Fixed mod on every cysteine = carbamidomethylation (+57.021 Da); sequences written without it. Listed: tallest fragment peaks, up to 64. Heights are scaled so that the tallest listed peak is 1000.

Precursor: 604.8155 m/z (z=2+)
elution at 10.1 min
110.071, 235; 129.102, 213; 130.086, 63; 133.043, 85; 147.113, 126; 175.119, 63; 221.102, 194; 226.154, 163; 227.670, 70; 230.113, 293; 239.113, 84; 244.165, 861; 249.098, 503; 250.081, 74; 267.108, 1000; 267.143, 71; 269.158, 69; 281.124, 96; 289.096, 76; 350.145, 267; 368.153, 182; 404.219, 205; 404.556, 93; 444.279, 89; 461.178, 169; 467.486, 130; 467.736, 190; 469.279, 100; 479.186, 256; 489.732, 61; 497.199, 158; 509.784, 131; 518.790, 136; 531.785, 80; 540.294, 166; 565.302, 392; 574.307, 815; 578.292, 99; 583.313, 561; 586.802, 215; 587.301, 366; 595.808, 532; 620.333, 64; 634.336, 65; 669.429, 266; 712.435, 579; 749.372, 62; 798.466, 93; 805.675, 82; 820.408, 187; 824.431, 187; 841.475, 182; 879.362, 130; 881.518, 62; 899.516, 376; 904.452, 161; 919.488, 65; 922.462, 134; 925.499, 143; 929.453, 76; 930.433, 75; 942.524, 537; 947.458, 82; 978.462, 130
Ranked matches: {"EHTEPK(carb)SLPK": 0.90}
PTMs: carbamylation on K6; Calculated mass: 1207.6197 Da; Share of listed intensity explained: 50%; Bond coverage: 7 of 9; Measured neutral mass: 1207.616 Da; Order taken from the database: P5-K6, S7-L8
What each peak is:
147.113	y1 +K
244.165	y2 +P
444.279	y4 +SL
712.435	y6 +PK(carb)
841.475	y7 +E
942.524	y8 +T
540.294	y9^2 +H
267.108	b2 +EH
368.153	b3 +T
497.199	b4 +E
129.102	y1-18
130.086	y1-17
226.154	y2-18
925.499	y8-17
531.785	y9-17^2
249.098	b2-18
350.145	b3-18
479.186	b4-18
947.458	b8-18
239.113	a2
595.808	parent-18^2
269.158	int. PK(carb)
469.279	int. PK(carb)SL
110.071	immonium H

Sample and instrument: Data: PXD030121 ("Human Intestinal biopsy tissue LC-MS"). The origin of the sample is Homo sapiens. The sample: material: colon biopsy tissue; clinical group: severe ulcerative colitis; treatment: none (no infliximab history). Digestion was done with trypsin. Acquisition details: instrument Orbitrap Exploris 480, fragmentation HCD.